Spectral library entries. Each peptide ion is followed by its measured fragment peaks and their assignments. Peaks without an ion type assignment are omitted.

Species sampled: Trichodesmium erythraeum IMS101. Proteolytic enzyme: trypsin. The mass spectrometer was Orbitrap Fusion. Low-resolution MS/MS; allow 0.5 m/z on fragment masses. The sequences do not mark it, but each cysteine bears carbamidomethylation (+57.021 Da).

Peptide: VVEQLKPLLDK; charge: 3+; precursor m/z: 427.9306
129.04 674 y1-H2O
147.07 413 y1
171.16 566 a2
199.20 326 b2
262.12 310 y2
357.18 263 y6²⁺ or y3-H2O
375.24 209 y3
439.21 238 b4-NH3
488.24 87 y4
585.33 999 y5
586.30 317 y5 isotope
713.44 226 y6
826.52 242 y7
827.50 100 y7 isotope
Reliability: 0.99

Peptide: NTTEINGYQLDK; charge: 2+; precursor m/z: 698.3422
129.14 186 y1-H2O
199.09 269 b2-NH3
216.14 464 b2
262.11 200 y2
375.23 184 y3
446.16 221 b4
503.21 342 y4
645.30 163 a6
666.25 303 y5
723.29 394 y6
837.37 999 y7
838.41 215 y7 isotope
950.44 470 y8
1061.49 195 y9-H2O
1079.42 231 y9
1180.51 237 y10
1181.51 173 y10 isotope
Reliability: 0.99